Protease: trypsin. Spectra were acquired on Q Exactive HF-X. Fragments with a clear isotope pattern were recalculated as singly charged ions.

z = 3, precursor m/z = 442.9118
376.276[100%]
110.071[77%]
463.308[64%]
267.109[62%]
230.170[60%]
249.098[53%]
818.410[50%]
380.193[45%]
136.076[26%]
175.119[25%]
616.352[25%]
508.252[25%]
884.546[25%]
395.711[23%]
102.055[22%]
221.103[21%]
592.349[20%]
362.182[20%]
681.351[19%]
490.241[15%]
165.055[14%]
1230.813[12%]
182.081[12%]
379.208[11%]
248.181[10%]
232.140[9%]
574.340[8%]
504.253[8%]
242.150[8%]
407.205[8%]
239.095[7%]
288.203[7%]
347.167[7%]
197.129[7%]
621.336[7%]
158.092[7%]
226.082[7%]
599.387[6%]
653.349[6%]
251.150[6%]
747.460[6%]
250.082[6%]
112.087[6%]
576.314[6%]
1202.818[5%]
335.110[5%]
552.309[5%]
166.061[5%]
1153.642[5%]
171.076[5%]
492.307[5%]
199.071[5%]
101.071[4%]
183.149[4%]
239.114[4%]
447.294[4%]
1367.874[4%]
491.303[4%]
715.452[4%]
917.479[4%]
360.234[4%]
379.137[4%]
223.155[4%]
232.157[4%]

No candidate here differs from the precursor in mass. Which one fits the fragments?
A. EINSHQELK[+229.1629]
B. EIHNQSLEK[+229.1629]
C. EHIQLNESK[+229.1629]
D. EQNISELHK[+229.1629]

Answer: C (EHIQLNESK[+229.1629]). Matched b and y ions stand at 1 for A, 2 for B, 8 for C and 1 for D.

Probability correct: 0.99
Fragment annotation: y1 = 376.28, y2 = 463.31, y2 2+ = 232.16, y3 = 592.35, b2 = 267.11, b3 = 380.19, b4 = 508.25, b5 = 621.34, y2-H2O 2+ = 223.16, y3-H2O = 574.34, b2-H2O = 249.10, b3-H2O = 362.18, b4-H2O = 490.24, a1 = 102.06, a2 = 239.11, int IQ = 242.15, int HI = 251.15, int HIQ = 379.21, immonium Q = 101.07, immonium H = 110.07, intact tag = 230.17